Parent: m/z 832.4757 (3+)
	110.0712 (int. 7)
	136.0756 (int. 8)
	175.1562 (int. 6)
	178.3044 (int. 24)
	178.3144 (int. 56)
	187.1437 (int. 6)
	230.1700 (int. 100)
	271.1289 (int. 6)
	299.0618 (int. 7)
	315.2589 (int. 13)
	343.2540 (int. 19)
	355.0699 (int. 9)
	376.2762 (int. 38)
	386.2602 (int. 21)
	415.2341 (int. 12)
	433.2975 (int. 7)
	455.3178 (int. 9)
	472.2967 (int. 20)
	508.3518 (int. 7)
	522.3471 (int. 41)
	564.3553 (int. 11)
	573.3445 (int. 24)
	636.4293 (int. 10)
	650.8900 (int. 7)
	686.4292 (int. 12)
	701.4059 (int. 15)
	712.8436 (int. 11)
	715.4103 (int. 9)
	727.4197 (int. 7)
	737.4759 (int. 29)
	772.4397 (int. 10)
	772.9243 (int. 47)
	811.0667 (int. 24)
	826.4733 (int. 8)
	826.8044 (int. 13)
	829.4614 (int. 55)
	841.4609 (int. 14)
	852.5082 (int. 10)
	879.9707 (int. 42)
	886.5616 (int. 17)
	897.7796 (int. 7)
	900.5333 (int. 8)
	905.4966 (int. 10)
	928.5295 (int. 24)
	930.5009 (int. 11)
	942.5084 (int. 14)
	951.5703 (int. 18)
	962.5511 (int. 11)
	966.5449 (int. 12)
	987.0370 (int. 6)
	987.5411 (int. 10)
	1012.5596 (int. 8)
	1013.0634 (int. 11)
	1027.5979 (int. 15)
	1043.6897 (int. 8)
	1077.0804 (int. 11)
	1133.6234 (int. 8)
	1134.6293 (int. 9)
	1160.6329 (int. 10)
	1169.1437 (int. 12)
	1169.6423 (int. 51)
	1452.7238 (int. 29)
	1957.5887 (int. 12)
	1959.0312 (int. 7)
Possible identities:
1) [+229.1629]-LETLK[+229.1629]PC[+57.0215]EDVDTLFK[+229.1629], probability 0.99
PTMs: a TMT 6/10/11-plex tag on the N-terminus, a TMT 6/10/11-plex tag on K5, carbamidomethylation on C7 and a TMT 6/10/11-plex tag on K15
Elemental formula: C104[13C]12H190N21[15N]3O33S
Precursor mass error: +3.7 ppm
Explained intensity: 51%
Peak assignments:
	110.0712 (int. 7) n/a
	136.0756 (int. 8) n/a
	175.1562 (int. 6) n/a
	178.3044 (int. 24) n/a
	178.3144 (int. 56) n/a
	187.1437 (int. 6) n/a
	230.1700 (int. 100) intact tag
	271.1289 (int. 6) n/a
	299.0618 (int. 7) n/a
	315.2589 (int. 13) a1
	343.2540 (int. 19) b1
	355.0699 (int. 9) n/a
	376.2762 (int. 38) y1
	386.2602 (int. 21) n/a
	415.2341 (int. 12) n/a
	433.2975 (int. 7) n/a
	455.3178 (int. 9) n/a
	472.2967 (int. 20) b2
	508.3518 (int. 7) n/a
	522.3471 (int. 41) b5^2
	564.3553 (int. 11) n/a
	573.3445 (int. 24) b3
	636.4293 (int. 10) y3
	650.8900 (int. 7) b7^2
	686.4292 (int. 12) b4
	701.4059 (int. 15) n/a
	712.8436 (int. 11) n/a
	715.4103 (int. 9) b8^2
	727.4197 (int. 7) n/a
	737.4759 (int. 29) y4
	772.4397 (int. 10) n/a
	772.9243 (int. 47) b9^2
	811.0667 (int. 24) n/a
	826.4733 (int. 8) parent-H2O^3
	826.8044 (int. 13) parent-NH3^3
	829.4614 (int. 55) n/a
	841.4609 (int. 14) n/a
	852.5082 (int. 10) y5
	879.9707 (int. 42) b11^2
	886.5616 (int. 17) n/a
	897.7796 (int. 7) n/a
	900.5333 (int. 8) n/a
	905.4966 (int. 10) y11^2
	928.5295 (int. 24) n/a
	930.5009 (int. 11) b12^2
	942.5084 (int. 14) n/a
	951.5703 (int. 18) y6
	962.5511 (int. 11) n/a
	966.5449 (int. 12) n/a
	987.0370 (int. 6) b13^2
	987.5411 (int. 10) b13^2+i
	1012.5596 (int. 8) y13^2
	1013.0634 (int. 11) y13^2+i
	1027.5979 (int. 15) n/a
	1043.6897 (int. 8) b5
	1077.0804 (int. 11) y14^2
	1133.6234 (int. 8) n/a
	1134.6293 (int. 9) n/a
	1160.6329 (int. 10) n/a
	1169.1437 (int. 12) n/a
	1169.6423 (int. 51) n/a
	1452.7238 (int. 29) y10
	1957.5887 (int. 12) n/a
	1959.0312 (int. 7) n/a

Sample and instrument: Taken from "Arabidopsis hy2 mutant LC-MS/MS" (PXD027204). The sample comes from Arabidopsis thaliana. Proteins were digested with trypsin. Data were collected with HCD fragmentation on Orbitrap Fusion Lumos.